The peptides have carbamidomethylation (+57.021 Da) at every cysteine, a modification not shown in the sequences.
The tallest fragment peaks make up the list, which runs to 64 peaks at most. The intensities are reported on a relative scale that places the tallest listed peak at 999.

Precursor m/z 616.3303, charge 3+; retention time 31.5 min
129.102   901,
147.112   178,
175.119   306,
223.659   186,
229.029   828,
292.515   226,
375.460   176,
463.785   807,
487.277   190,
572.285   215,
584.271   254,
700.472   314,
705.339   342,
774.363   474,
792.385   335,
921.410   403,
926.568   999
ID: KVSSSSESEPELAQLKK (probable, 90%)
PTMs: none
Formula: C78H135N21O30
Precursor mass error: +0.4 ppm
Matched intensity: 67%
Backbone bonds with an ion: 5 of 16
Taxon: Homo sapiens
Observed mass: 1845.969 Da
Peak annotations: 147.11 y1 +K, 700.47 y6, 926.57 y8 +PE, 463.79 y8^2, 705.34 b7, 792.39 b8 +S, 921.41 b9 +E, 129.10 y1-H2O, 774.36 b8-H2O

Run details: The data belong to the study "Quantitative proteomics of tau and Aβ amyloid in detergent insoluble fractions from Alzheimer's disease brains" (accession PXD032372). Sample organism: Homo sapiens. Conditions of this sample: material: frontal cortex; clinical group: Alzheimer's disease. Protease: trypsin. Instrument: Orbitrap Eclipse, HCD.